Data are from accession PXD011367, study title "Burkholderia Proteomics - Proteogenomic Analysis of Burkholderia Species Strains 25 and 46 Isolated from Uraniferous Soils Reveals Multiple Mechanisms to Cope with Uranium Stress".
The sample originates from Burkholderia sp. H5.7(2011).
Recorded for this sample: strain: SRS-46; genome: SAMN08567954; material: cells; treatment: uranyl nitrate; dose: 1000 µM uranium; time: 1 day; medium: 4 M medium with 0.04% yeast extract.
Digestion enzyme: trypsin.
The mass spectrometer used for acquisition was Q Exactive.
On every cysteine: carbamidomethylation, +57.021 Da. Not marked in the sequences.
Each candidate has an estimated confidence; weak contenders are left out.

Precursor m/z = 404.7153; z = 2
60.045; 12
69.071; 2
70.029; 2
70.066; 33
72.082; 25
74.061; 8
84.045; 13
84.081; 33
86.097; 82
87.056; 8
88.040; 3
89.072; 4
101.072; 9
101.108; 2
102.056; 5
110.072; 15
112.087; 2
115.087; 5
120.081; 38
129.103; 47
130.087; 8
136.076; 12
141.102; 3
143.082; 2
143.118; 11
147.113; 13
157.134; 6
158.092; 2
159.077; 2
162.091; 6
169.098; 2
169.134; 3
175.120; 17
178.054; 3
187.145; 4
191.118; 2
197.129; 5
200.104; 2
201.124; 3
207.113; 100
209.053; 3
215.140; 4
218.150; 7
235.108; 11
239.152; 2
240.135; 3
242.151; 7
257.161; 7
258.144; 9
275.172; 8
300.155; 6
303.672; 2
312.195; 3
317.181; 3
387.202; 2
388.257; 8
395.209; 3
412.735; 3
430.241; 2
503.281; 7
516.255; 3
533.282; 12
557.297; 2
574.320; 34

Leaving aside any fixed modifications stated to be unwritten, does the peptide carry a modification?
Modifications to report: none.

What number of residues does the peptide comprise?
Peptide length = 7 residues.

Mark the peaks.
147.113 y1 +K, 275.172 y2 +Q, 388.257 y3 +I, 503.281 y4 +D, 574.320 y5 +A, 235.108 b2 +SF, 129.103 y1-H2O, 130.087 y1-NH3, 257.161 y2-H2O, 258.144 y2-NH3, 557.297 y5-NH3, 60.045 a1, 207.113 a2, 242.151 int IQ, 300.155 int ADI, 84.045 immonium Q-NH3, 84.081 immonium K-NH3, 86.097 immonium L/I, 88.040 immonium D, 101.072 immonium Q, 101.108 immonium K, 120.081 immonium F

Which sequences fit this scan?
1) SFADIQK (98%)

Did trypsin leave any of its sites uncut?
None present.

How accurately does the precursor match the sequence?
The m/z calculates to 404.7136, so the error is +4.2 ppm.

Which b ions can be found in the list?
b2.

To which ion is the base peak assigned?
The ion observed at m/z 207.113 is a2. It represents the first 2 residues (SF), charge 1+, minus CO.